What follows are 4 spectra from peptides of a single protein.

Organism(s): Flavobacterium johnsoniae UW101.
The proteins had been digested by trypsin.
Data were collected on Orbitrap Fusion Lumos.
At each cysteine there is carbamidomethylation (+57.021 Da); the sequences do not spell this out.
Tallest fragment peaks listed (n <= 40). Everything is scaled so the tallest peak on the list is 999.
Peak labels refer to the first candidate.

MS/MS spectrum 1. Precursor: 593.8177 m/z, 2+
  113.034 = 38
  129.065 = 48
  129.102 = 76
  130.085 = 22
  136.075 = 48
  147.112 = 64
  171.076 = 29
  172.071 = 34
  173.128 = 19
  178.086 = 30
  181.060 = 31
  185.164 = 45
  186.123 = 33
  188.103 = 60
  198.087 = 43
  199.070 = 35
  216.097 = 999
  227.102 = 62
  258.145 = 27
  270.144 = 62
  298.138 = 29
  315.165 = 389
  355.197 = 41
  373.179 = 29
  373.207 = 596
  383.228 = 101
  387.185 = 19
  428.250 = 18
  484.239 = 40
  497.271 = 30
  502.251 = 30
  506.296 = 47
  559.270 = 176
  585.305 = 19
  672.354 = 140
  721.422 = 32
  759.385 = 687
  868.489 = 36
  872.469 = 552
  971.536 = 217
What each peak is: y1-18 (129.102); y1-17 (130.085); y1 (147.112); a2 (188.103); b2-18 (198.087); b2-17 (199.070); b2 (216.097); EP internal (227.102); y2-18 (258.145); b3-17 (298.138); b3 (315.165); y3-18 (355.197); y3 (373.207); SIGE internal (387.185); b4 (428.250); y4-18 (484.239); b5-18 (497.271); y4 (502.251); y5 (559.270); parent-17^2 (585.305); y6 (672.354); y7 (759.385); y8 (872.469); y9 (971.536)
Leading candidate: TNVISIGEPEK
Match confidence: 0.99
Other candidates: none found

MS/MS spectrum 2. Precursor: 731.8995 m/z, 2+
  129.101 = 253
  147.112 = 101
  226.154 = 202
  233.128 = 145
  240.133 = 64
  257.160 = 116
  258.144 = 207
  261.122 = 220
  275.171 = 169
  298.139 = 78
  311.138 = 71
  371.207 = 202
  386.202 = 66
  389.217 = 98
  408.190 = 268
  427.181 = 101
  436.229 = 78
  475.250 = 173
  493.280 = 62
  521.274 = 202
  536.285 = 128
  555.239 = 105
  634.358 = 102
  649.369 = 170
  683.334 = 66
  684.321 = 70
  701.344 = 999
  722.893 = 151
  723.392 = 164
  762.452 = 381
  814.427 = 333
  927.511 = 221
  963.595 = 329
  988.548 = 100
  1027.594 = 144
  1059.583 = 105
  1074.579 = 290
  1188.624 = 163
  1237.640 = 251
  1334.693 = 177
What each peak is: y1-18 (129.101); y1 (147.112); b2 (226.154); PY-28 internal (233.128); y2-18 (257.160); y2-17 (258.144); PY internal (261.122); y2 (275.171); PEA internal (298.139); YF internal (311.138); b3-18 (371.207); y3-18 (386.202); b3 (389.217); PYF internal (408.190); PEAE internal (427.181); y4 (475.250); PYFI internal (521.274); b4 (536.285); PEAEQ internal (555.239); PYFII internal (634.358); b5 (649.369); y6-18 (683.334); y6-17 (684.321); y6 (701.344); parent-18^2 (722.893); parent-17^2 (723.392); b6 (762.452); y7 (814.427); y8 (927.511); b8 (988.548); b9 (1059.583); y9 (1074.579); b10 (1188.624); y10 (1237.640); y11 (1334.693)
Leading candidate: KPYFIIPEAEQK
Match confidence: 0.99
Other candidates: none found

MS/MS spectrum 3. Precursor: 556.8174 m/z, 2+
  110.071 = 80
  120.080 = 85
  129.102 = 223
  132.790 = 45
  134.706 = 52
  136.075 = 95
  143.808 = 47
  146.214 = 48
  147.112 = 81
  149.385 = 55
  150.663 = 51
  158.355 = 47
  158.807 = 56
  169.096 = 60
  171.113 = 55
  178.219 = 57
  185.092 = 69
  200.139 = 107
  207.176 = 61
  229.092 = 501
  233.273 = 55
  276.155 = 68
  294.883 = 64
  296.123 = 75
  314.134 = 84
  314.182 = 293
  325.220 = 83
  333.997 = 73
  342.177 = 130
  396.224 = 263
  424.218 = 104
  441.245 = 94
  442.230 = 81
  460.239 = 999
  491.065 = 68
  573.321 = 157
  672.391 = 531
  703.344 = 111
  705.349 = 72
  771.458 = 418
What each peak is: y1-18 (129.102); y1 (147.112); PS internal (185.092); b3 (229.092); y2 (276.155); PSE-18 internal (296.123); PSE internal (314.134); a4 (314.182); b4 (342.177); b5-17 (424.218); b5 (441.245); y4-18 (442.230); y4 (460.239); y5 (573.321); y6 (672.391); y7 (771.458)
Leading candidate: GGNLVVIPSEK
Match confidence: 0.99
Other candidates: none found

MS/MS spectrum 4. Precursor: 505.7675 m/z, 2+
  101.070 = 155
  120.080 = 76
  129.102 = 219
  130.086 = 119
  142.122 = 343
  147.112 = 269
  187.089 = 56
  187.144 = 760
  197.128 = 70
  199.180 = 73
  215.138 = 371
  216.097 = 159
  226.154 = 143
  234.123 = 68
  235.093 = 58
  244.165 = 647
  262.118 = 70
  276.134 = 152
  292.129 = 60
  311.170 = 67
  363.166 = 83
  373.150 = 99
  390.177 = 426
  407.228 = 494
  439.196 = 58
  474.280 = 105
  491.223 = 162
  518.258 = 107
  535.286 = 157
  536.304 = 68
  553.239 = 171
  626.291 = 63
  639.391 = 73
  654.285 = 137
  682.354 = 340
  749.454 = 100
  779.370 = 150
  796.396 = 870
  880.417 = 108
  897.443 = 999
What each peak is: immonium Q (101.070); immonium F (120.080); y1-18 (129.102); y1-17 (130.086); y1 (147.112); a2 (187.144); b2-18 (197.128); b2 (215.138); TN internal (216.097); y2-18 (226.154); NF-28 internal (234.123); y2 (244.165); NF internal (262.118); FQ internal (276.134); QY internal (292.129); b3-18 (311.170); TNF internal (363.166); NFQ internal (390.177); y3 (407.228); FQY internal (439.196); TNFQ internal (491.223); y4-17 (518.258); y4 (535.286); NFQY internal (553.239); y5 (682.354); y6-17 (779.370); y6 (796.396); y7-17 (880.417); y7 (897.443)
Leading candidate: ITNFQYPK
Match confidence: 0.99
Other candidates: none found

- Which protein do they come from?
  Conserved hypothetical membrane protein (Fjoh_2450, A5FH48).

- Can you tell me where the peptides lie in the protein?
  KPYFIIPEAEQK (198-209), TNVISIGEPEK (304-314), GGNLVVIPSEK (371-381), ITNFQYPK (427-434).

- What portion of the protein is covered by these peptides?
  Coverage 7% (42/640 residues).